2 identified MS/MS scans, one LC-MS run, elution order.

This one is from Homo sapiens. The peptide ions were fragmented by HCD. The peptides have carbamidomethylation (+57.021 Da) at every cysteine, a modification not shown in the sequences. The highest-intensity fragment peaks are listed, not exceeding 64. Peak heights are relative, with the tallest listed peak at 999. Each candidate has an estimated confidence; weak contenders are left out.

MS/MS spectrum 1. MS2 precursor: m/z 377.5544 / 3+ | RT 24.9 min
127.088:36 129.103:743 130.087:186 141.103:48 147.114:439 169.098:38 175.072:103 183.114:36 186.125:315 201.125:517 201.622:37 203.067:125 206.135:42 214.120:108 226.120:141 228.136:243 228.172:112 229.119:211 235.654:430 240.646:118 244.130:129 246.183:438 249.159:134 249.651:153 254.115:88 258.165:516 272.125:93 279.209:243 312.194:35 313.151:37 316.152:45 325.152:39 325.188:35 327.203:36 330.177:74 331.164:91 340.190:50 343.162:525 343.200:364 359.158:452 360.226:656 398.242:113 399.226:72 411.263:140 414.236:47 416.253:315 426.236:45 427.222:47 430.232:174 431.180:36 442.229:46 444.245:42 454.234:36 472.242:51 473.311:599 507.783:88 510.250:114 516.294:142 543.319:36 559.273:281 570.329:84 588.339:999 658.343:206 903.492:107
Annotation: {"y1 +K": 147.11, "y2 +V": 246.18, "y3 +N": 360.23, "y4 +I": 473.31, "y5 +D": 588.34, "y8 +DSL": 903.49, "y9^2+ +K": 516.29, "b2 +VK": 228.17, "b3 +D": 343.20, "b4 +S": 430.23, "b5 +L": 543.32, "b6 +D": 658.34, "y1-H2O": 129.10, "y1-NH3": 130.09, "y5-H2O": 570.33, "y9-NH3^2+": 507.78, "b3-H2O": 325.19, "internal KDS-H2O": 313.15, "internal DSL": 316.15, "internal INV": 327.20, "internal KDS": 331.16, "internal DIN": 343.16, "internal DSLD": 431.18, "internal DINV": 442.23, "internal KDSL": 444.25}
Hits:
#1 VKDSLDINVK (confidence 0.99)
Bond coverage: 9 of 9; Protein: Endophilin-A3 (SH3GL3, Q99963)

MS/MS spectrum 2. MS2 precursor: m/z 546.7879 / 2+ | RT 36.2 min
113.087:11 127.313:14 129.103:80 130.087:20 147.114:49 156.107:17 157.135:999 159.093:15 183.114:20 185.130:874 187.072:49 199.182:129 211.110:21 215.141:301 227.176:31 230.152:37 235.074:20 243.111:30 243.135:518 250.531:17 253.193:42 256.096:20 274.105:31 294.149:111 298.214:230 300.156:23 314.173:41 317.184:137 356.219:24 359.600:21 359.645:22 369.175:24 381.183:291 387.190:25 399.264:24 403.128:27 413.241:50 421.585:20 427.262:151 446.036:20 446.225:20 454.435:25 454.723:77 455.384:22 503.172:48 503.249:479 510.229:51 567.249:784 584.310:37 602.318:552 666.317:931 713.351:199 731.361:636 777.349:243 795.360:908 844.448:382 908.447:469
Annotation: {"y1 +K": 147.11, "y2 +M(+15.99)": 294.15, "y3 +S": 381.18, "y4 +E": 510.23, "y5 +G": 567.25, "y6 +V": 666.32, "y7 +E": 795.36, "y8 +I": 908.45, "y8^2+": 454.72, "b2 +AL": 185.13, "b3 +I": 298.21, "b4 +E": 427.26, "y1-H2O": 129.10, "y1-NH3": 130.09, "y2-CH4SO": 230.15, "y3-CH4SO": 317.18, "y4-CH4SO": 446.23, "y5-CH4SO": 503.25, "y6-CH4SO": 602.32, "y7-CH4SO": 731.36, "y7-H2O": 777.35, "y8-CH4SO": 844.45, "a2": 157.14, "a4": 399.26, "internal GE": 187.07, "internal LI-CO": 199.18, "internal IE-CO": 215.14, "internal LI": 227.18, "internal SM(+15.99)": 235.07, "internal IE": 243.14, "internal GES-H2O": 256.10, "internal GES": 274.11, "internal LIE": 356.22}
Hits:
#1 ALIEVGESM(+15.99)K (confidence 0.99)
Bond coverage: 8 of 9; Protein: Endophilin-A3 (SH3GL3, Q99963)